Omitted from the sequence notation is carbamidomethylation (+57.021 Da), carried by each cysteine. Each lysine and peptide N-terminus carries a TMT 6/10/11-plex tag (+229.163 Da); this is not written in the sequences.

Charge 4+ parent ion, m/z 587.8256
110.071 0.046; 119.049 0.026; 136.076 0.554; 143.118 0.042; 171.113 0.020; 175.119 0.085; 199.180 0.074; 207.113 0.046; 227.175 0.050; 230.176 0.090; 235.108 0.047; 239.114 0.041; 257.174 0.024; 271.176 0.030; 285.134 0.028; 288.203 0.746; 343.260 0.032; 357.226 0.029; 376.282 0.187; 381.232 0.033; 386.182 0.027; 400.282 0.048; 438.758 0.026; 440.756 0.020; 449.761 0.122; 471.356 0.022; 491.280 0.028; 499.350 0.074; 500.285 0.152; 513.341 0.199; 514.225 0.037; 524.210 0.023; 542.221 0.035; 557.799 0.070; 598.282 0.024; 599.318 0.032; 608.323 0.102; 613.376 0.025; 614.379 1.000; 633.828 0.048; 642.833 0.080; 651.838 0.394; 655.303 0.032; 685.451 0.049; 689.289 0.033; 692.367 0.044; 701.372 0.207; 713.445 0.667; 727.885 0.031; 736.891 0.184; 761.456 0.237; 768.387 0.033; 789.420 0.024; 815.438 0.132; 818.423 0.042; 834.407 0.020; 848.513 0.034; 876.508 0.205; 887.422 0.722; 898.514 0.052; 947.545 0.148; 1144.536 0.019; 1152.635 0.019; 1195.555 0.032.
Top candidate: LGVDVYAVSTDTHFTHK, probability 0.99
PTMs: only the fixed ones
Error: +6.6 ppm
Cleavages seen: 15 of 16
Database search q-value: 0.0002
Taxon: Escherichia coli
Residues the ladder does not order: F14-T15
Peak labels: 376.28 = y1, 513.34 = y2, 257.17 = y2^2+, 761.46 = y4, 381.23 = y4^2+, 898.51 = y5, 449.76 = y5^2+, 500.29 = y6^2+, 557.80 = y7^2+, 608.32 = y8^2+, 651.84 = y9^2+, 701.37 = y10^2+, 736.89 = y11^2+, 818.42 = y12^2+, 343.26 = b1, 400.28 = b2, 499.35 = b3, 614.38 = b4, 713.45 = b5, 876.51 = b6, 947.55 = b7, 440.76 = y5-18^2+, 491.28 = y6-18^2+, 599.32 = y8-18^2+, 642.83 = y9-18^2+, 692.37 = y10-18^2+, 727.89 = y11-18^2+, 471.36 = a3, 685.45 = a5, 848.51 = a6, 143.12 = internal-AV-28, 171.11 = internal-AV, 207.11 = internal-YA-28, 235.11 = internal-YA, 239.11 = internal-TH, 285.13 = internal-HF, 386.18 = internal-THF, 110.07 = H immonium, 136.08 = Y immonium

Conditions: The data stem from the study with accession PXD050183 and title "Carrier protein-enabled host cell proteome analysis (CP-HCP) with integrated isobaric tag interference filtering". Sample species: Escherichia coli. Experimental condition: strain: DH5-alpha; material: cell lysate digest; medium: LB broth. Digestion enzyme: trypsin. Tandem mass spectra were obtained on Orbitrap Fusion by means of HCD fragmentation.